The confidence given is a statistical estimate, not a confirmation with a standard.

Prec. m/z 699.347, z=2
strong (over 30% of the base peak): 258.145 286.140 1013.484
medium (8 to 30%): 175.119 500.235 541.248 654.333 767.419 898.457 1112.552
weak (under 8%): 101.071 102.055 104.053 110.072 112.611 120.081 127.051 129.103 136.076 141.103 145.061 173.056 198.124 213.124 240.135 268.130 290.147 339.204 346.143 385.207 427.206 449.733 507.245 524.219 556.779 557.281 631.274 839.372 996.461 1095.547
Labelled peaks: 175.119 y1 +R | 290.147 y2 +D | 427.206 y3 +H | 541.248 y4 +N | 654.333 y5 +L | 767.419 y6 +L | 898.457 y7 +M | 449.733 y7++ | 1013.484 y8 +D | 507.245 y8++ | 1112.552 y9 +V | 556.779 y9++ | 173.056 b1 +[Carbamidomethyl]-D | 286.140 b2 +L | 385.207 b3 +V | 500.235 b4 +D | 631.274 b5 +M | 524.219 y4-NH3 | 996.461 y8-NH3 | 268.130 b2-H2O | 145.061 a1 | 258.145 a2 | 346.143 internal VDM | 104.053 immonium M | 110.072 immonium H | 557.281 y9++ isotope
Ranked matches: {"[Carbamidomethyl]-DLVDMLLNHDR": "85%", "something else": "15%"}
Modified residues: carbamidomethylation on the N-terminus
Molecular formula: C58H96N18O20S
Monoisotopic mass: 1396.6769 Da
Bond coverage: 10 of 10

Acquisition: Biological source: Sus scrofa domesticus. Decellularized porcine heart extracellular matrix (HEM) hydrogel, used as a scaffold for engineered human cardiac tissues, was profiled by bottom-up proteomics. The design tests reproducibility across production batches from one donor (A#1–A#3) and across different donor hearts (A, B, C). The sample: material: decellularized heart extracellular matrix hydrogel. Digestion protease: trypsin. Acquired on Q Exactive HF with HCD.